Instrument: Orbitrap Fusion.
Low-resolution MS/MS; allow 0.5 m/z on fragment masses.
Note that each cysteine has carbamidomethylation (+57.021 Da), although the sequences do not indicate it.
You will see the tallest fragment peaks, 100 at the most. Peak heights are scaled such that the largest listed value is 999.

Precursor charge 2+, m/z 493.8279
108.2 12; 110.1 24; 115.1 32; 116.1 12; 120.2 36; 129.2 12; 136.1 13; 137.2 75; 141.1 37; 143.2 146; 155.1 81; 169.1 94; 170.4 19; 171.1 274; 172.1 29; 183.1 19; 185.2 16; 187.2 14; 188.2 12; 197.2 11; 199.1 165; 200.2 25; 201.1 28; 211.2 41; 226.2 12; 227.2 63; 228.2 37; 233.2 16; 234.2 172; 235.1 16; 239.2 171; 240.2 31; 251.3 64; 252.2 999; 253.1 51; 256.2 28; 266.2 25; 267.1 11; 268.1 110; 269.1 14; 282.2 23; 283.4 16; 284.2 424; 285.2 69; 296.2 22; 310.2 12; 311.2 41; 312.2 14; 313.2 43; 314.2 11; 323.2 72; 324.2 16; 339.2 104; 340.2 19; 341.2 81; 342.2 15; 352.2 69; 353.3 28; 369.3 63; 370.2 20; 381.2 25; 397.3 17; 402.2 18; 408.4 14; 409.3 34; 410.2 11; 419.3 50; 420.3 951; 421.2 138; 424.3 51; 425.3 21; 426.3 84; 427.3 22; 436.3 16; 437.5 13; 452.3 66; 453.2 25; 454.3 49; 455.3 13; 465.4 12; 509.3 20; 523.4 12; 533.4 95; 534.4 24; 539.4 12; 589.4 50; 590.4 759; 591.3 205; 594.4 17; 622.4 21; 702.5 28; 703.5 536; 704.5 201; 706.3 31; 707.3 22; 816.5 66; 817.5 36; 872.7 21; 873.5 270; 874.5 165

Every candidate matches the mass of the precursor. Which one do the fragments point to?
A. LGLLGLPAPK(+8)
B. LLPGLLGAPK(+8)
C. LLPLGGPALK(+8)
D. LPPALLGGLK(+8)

Candidate A, LGLLGLPAPK(+8). Compare the matched b and y ions: 18 for A, 8 for B, 8 for C and 6 for D.

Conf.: secure, 99%
Peak annotations: 137.2 y1-H2O+ | 143.2 a2+ | 155.1 y1+ | 171.1 b2+ | 234.2 y2-H2O+ | 252.2 y2+ | 256.2 a3+ | 266.2 b3-H2O+ | 284.2 b3+ | 323.2 y3+ | 352.2 y7++ | 369.3 a4+ | 420.3 y4+ | 421.2 y4+ isotope | 426.3 a5+ | 454.3 b5+ | 455.3 b5+ isotope | 533.4 y5+ | 534.4 y5+ isotope | 590.4 y6+ | 591.3 y6+ isotope | 703.5 y7+ | 704.5 y7+ isotope | 816.5 y8+ | 817.5 y8+ isotope | 873.5 y9+ | 874.5 y9+ isotope